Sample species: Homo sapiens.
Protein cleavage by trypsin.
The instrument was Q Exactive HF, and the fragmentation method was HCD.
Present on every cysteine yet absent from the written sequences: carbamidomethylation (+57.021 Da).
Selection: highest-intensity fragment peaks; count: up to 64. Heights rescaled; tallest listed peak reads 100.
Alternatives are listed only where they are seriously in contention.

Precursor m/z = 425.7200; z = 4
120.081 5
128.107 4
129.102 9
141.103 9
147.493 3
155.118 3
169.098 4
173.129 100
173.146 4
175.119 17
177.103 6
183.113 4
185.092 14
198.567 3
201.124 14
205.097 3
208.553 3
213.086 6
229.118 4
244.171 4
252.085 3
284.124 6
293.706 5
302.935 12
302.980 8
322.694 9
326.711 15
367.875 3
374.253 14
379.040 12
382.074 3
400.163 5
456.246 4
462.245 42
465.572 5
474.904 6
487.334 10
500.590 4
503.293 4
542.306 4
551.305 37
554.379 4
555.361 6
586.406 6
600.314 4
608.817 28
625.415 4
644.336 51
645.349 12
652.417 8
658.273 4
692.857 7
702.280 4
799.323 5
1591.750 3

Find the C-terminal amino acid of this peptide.
R = arginine.

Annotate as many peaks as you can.
y1 +R = 175.119; y3 +AK = 374.253; y4 +L = 487.334; y4^2+ = 244.171; y5 +V = 586.406; y5^2+ = 293.706; y9^2+ = 551.305; y9^3+ = 367.875; y10^2+ +D = 608.817; y11^2+ +A = 644.336; y12^2+ +P = 692.857; y12^3+ = 462.245; y13^3+ +D = 500.590; b2 +SL = 201.124; y9-H2O^2+ = 542.306; y10-NH3^2+ = 600.314; b2-H2O = 183.113; a2 = 173.129; int(PA-CO) = 141.103; int(PA) = 169.098; int(DP-CO) = 185.092; int(DP) = 213.086; int(LD) = 229.118; int(DPA) = 284.124

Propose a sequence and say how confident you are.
{"SLDPADERDDVLAKR": "secure, 99%"}
Looks chimeric with: RVGLKAPGIIPR (3+), giving b5 = 554.379; y5 = 555.361; b6 = 625.415; y6 = 652.417